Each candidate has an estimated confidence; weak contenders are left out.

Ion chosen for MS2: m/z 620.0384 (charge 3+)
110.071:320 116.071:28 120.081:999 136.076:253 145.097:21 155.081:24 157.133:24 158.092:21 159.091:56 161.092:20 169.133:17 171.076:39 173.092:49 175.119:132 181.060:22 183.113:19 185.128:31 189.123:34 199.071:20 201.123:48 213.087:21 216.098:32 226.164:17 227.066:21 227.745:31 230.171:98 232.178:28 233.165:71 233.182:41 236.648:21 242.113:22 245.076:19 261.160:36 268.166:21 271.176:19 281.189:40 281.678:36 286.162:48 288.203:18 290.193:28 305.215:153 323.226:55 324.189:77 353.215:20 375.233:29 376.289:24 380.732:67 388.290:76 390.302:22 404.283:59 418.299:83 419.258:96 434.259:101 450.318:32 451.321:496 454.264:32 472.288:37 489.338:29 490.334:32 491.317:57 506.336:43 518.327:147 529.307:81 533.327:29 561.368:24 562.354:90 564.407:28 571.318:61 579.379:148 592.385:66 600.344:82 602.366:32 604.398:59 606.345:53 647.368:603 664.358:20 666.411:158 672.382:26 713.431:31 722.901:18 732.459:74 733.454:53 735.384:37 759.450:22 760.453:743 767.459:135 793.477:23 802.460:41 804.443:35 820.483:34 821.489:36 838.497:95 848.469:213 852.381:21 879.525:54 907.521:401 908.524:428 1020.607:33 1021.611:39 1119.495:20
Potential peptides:
  [TMTpro]-NVELFIATSQK[TMTpro]	near certain
Elemental formula: C72[13C]14H142N16[15N]4O24 | Precursor mass error: +4.1 ppm | Bonds covered: 10 of 10 | Protein match: Condensin-2 complex subunit H2 (NCAPH2, Q6IBW4) | Location: 474-484 | Measured neutral mass: 1857.093 Da | Order not fixed by the main ion series: none
Peaks accounted for:
y(1) 451.321
y(1) 2+ 226.164
y(2) 579.379
y(2) 2+ 290.193
y(3) 666.411
y(4) 767.459
y(5) 838.497
b(1) 419.258
b(2) 518.327
b(3) 647.368
b(4) 760.453
b(5) 907.521
b(6) 1020.607
y(2)-H2O 561.368
y(2)-NH3 562.354
y(2)-NH3 2+ 281.678
y(5)-H2O 820.483
a(2) 490.334
a(4) 732.459
a(5) 879.525
AT-CO internal 145.097
AT-H2O internal 155.081
IA-CO internal 157.133
AT internal 173.092
IA internal 185.128
SQ internal 216.098
LF-CO internal 233.165
LF internal 261.160
imm(F) 120.081
intact tag 305.215
y(5)-H2O isotope 821.489
b(5) isotope 908.524
b(6) isotope 1021.611

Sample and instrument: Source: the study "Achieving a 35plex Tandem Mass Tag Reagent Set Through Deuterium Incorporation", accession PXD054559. The sample analysed here came from Homo sapiens. Recorded for this sample: material: cells. Proteins were cut into peptides with trypsin. Precursor fragmentation: HCD.